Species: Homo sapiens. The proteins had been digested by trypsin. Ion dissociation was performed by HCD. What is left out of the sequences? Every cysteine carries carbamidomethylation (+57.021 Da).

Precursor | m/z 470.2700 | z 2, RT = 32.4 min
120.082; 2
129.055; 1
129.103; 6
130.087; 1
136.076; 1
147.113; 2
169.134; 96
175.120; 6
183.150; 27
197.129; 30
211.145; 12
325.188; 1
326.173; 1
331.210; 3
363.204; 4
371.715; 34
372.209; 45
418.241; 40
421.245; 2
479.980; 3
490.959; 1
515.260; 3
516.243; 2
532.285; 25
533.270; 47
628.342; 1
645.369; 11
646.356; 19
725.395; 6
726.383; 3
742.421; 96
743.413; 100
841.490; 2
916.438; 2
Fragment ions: y1 at 175.120, y3 at 331.210, y4 at 418.241, y5 at 533.270, y6 at 646.356, y7 at 743.413, y7^2 at 372.209, b2 at 197.129, y5-18 at 515.260, y5-17 at 516.243, y6-18 at 628.342, y7-18 at 725.395, y7-17 at 726.383, y7-18^2 at 363.204, a2 at 169.134, PL-28 internal at 183.150, PL internal at 211.145, PLN(deam) internal at 326.173
Best hit: PVPLN(deam)SGVR
Probability correct: 98%
Next best: none
Mass error: +7.4 ppm; Explained intensity: 70%; Backbone bonds with an ion: 6 of 8; Source protein: N-myc-interactor (NMI, Q13287); Precursor neutral mass: 938.525 Da; Order taken from the database: P1-V2, G7-V8